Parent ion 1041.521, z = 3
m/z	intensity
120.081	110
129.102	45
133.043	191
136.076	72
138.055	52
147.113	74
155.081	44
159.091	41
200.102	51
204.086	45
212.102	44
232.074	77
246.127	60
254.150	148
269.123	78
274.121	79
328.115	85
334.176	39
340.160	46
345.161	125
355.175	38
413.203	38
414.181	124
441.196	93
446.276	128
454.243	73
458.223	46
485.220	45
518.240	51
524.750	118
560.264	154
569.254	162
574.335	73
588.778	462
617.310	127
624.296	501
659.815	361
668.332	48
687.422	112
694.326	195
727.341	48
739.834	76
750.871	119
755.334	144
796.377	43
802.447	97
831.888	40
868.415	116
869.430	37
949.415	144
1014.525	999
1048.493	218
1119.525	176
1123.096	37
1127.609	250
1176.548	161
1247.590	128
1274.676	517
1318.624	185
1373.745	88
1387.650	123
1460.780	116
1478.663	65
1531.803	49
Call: PYWAVSNMVAGAAC(cam)LASVFIPDDLQWLK (prob. 0.40); or YPWAVSNMVAGAAC(cam)LASVFIPDDLQWLK (prob. 0.35)
Neutral mass: 3121.541 Da
Peaks accounted for (best match):
ion	m/z
y8	1014.525
y10	1274.676
y9	1127.609
b9	1048.493
imm(C(cam))	133.043
b13	1318.624
b10	1119.525
int PDDLQ	569.254
b11	1176.548
int PDDLQW	755.334
b8	949.415
b12	1247.590
y3	446.276
b5	617.310
int NMV	345.161
y12	1460.780
y5	687.422
imm(F)	120.081
y6	802.447
int IPDD	441.196
y11	1373.745
int PDD	328.115
int C(cam)L	274.121
int AC(cam)	232.074
y1	147.113
y4	574.335
imm(Y)	136.076
b14	1478.663
int C(cam)L-28	246.127
b4	518.240
int AGA	200.102
y13	1531.803
y1-18	129.102
imm(W)	159.091
int SVF	334.176

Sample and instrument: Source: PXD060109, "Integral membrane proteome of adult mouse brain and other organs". Sample organism: Mus musculus. Sample details: genotype: wild type; material: kidney; extract: integral membrane fraction (carbonate-extracted); time: adult. Protein digestion was performed with trypsin.